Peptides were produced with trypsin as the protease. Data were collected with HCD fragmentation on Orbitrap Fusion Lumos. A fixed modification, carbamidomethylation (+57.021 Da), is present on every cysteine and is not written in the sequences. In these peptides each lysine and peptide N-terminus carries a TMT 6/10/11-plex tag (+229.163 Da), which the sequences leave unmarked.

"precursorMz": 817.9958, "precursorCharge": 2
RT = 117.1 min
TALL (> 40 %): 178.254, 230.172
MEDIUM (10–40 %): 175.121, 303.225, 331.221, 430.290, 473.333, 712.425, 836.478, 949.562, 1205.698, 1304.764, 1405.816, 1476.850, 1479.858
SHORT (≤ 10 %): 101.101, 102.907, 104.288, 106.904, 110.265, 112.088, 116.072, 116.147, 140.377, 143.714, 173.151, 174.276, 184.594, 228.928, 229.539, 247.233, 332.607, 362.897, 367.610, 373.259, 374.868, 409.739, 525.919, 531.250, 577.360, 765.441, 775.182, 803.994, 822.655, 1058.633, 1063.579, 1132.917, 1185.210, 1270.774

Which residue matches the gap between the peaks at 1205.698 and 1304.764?
gap=99.066; residue=valine (V); residue mass=99.068

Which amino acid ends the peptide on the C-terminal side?
Arginine, written R.

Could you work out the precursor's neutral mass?
Subtract 1.00728 from the m/z and multiply the result by 2: 1633.977 Da.

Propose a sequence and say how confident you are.
TVFTSAIIAEVVR
Probability correct: 99%

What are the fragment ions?
175.121: y1 +R; 373.259: y3 +VV; 1058.633: y10; 1205.698: y11 +F; 1304.764: y12 +V; 331.221: b1 +T; 430.290: b2 +V; 577.360: b3 +F; 765.441: b5 +TS; 836.478: b6 +A; 949.562: b7 +I; 303.225: a1; 112.088: Imm-R-NH3; 230.172: cleaved tag

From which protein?
Polar amino acid ABC transporter, inner membrane subunit (Dhaf_1045, B8FZN1), residues 89 to 101.

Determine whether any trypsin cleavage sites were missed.
It has none.

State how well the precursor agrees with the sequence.
The m/z calculates to 817.9876, so the error is +10.1 ppm.